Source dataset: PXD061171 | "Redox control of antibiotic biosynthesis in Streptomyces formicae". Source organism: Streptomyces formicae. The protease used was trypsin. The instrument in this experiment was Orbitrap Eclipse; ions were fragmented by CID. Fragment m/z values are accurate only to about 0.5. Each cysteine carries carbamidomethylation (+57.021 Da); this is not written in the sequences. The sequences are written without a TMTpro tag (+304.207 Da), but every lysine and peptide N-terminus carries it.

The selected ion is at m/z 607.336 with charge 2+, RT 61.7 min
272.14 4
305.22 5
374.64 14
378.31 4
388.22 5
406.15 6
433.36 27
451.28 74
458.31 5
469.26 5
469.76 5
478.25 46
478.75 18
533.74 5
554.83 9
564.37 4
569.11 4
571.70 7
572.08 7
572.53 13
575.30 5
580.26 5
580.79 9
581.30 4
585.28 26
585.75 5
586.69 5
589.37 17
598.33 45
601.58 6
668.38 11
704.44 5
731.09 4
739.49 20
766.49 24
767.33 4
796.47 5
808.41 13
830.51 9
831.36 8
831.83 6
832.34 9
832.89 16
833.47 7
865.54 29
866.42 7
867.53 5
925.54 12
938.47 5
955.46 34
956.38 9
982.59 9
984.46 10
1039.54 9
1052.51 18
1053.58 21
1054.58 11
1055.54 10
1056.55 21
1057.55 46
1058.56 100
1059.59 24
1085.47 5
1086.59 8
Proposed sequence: TYVAWGGR
How sure: strong
PTMs: only the fixed ones
Formula: C50[13C]7H85N13[15N]2O14
Matched intensity: 15%
Protein match: Xylose isomerase (xylA, A0ABY3WHP6)
Protein positions: 135-142
Organism: Streptomyces formicae
Identified fragments:
598.33,precursor-H2O^2
739.49,b4
808.41,y7
925.54,b5
668.38,b3
982.59,b6
1039.54,b7
406.15,b1
458.31,y4-NH3
378.31,a1
272.14,y3-NH3